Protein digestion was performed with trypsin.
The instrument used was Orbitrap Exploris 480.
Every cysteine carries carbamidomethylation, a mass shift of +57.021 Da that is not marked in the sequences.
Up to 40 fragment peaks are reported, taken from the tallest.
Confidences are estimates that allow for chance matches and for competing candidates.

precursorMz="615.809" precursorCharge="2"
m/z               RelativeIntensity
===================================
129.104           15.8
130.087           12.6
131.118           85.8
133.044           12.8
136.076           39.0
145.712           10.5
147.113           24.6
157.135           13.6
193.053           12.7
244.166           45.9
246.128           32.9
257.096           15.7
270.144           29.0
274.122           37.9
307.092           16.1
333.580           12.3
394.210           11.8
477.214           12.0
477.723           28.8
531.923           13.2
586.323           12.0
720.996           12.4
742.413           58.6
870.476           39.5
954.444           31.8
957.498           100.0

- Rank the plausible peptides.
  LCSGAGVNDLPK
ID confidence: 99%

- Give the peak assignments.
  129.104	y1-H2O
130.087	y1-NH3
133.044	imm C(cam)
147.113	y1
244.166	y2
246.128	a2
274.122	b2
586.323	y5
742.413	y7
870.476	y9
957.498	y10

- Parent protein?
  DNA, SC003 (AO090003000045, Q2UMD2, Aspergillus oryzae), residues 82 to 93.